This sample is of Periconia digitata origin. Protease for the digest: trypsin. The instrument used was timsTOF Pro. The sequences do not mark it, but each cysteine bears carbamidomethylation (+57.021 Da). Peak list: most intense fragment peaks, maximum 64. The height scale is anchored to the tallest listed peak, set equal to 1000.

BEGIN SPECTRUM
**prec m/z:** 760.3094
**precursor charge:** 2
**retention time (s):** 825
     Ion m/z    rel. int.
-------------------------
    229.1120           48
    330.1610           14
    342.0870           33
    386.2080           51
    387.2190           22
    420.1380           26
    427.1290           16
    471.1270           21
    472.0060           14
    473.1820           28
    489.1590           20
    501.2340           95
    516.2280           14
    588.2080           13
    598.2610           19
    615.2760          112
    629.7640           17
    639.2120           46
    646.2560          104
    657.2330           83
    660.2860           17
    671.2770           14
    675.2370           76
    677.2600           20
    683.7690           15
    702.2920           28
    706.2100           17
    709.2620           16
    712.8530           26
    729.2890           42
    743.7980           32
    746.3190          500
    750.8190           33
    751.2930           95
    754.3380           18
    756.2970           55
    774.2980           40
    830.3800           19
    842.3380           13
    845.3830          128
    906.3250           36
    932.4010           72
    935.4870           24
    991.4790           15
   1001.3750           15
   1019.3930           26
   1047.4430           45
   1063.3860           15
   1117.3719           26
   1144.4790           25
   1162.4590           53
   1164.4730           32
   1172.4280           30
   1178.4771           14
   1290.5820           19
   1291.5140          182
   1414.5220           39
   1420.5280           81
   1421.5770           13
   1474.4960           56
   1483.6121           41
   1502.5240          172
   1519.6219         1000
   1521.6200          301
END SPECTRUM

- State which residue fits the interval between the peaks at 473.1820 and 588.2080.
  The residue matching the gap of 115.0260 is aspartate (D), residue mass 115.0269.

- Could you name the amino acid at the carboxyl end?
  Arginine, R.

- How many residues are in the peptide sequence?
  Number of residues: 13.

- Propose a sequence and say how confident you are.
  * VEEDDSVMNDPNR (almost certain)

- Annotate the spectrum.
  b2 (229.1120), a3 (330.1610), y3 (386.2080), b4 (473.1820), y4 (501.2340), b5 (588.2080), y5-NH3 (598.2610), y5 (615.2760), y11 2+ (646.2560), b6-H2O (657.2330), b6 (675.2370), y6-NH3 (729.2890), y6 (746.3190), precursor-H2O 2+ (751.2930), b7-H2O (756.2970), b7 (774.2980), y7 (845.3830), y8 (932.4010), b9-H2O (1001.3750), b9 (1019.3930), y9 (1047.4430), b10-NH3 (1117.3719), y10 (1162.4590), y11 (1291.5140), y12 (1420.5280), precursor (1519.6219)

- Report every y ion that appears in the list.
  y3, y4, y5, y6, y7, y8, y9, y10, y11 and y12.

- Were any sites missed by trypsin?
  None present.

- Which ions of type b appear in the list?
  b2, b4, b5, b6, b7 and b9.

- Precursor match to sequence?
  Calc. m/z 760.3201, error -14.1 ppm.